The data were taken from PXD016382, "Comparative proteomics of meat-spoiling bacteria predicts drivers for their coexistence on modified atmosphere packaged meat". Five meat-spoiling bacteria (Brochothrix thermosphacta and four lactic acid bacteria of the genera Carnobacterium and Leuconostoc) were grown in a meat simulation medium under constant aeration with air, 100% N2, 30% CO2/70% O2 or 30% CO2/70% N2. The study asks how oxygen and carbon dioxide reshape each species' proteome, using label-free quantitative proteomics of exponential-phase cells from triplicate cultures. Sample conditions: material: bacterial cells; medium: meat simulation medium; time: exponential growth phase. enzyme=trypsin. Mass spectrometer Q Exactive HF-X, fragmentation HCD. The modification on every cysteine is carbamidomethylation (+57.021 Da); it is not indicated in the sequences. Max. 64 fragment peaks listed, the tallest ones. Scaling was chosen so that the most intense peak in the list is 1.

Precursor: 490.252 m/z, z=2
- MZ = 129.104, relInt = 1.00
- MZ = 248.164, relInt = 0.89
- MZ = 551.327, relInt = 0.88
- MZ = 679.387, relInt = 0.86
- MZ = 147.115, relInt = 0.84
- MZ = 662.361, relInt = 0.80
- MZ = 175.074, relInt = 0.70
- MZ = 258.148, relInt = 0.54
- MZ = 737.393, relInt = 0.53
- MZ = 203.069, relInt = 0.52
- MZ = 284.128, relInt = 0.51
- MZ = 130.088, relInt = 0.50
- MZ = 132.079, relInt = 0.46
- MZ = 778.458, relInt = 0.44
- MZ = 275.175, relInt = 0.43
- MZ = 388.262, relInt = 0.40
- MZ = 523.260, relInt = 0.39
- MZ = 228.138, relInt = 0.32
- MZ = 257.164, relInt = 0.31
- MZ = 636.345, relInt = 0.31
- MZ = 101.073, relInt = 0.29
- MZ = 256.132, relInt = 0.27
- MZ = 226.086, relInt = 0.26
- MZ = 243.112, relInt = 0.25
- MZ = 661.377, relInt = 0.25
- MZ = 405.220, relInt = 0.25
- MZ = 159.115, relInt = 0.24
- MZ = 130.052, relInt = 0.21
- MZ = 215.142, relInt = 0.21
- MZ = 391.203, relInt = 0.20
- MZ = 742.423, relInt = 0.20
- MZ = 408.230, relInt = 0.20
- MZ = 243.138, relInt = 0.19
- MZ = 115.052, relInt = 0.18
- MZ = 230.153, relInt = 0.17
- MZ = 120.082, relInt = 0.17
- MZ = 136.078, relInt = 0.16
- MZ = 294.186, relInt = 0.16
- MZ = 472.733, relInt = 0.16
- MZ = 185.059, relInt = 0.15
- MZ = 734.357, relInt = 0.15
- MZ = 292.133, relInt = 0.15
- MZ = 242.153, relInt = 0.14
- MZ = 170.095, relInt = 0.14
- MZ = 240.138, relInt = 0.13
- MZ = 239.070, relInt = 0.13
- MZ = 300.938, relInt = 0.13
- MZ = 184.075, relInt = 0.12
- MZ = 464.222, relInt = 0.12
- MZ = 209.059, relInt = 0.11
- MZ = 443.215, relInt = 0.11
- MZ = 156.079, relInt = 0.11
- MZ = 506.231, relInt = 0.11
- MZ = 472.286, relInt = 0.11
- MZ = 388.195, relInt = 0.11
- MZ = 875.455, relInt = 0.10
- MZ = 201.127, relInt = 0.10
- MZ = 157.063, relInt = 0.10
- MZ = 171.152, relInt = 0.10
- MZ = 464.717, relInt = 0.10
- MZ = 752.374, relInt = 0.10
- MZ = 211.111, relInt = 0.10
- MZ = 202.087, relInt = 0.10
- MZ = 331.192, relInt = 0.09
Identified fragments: 147.115 is y1 +K, 294.186 is y2 +F, 408.230 is y3 +N, 523.260 is y4 +D, 636.345 is y5 +I, 737.393 is y6 +T, 243.112 is b2 +NQ, 129.104 is y1-H2O, 130.088 is y1-NH3, 391.203 is y3-NH3, 506.231 is y4-NH3, 226.086 is b2-NH3, 101.073 is immonium Q, 120.082 is immonium F
Best match: NQTIDNFK
Confidence in the match: 99%
Mods: none | Molecular formula: C42H66N12O15 | Theoretical neutral mass: 978.4771 Da | Share of listed intensity explained: 28% | Bond coverage: 6 of 7 | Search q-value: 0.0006 | Source protein: HTH cro/C1-type domain-containing protein (CKN69_01030, A0A2R8A0J4) | Location: 36-43 | Observed mass: 978.489 Da | Residues whose order the peaks leave open: N1-Q2
Probable co-eluting peptide: NSVQYLQK [z=2] - 202.087 is b2, 275.175 is y2, 388.262 is y3, 551.327 is y4, 679.387 is y5, 778.458 is y6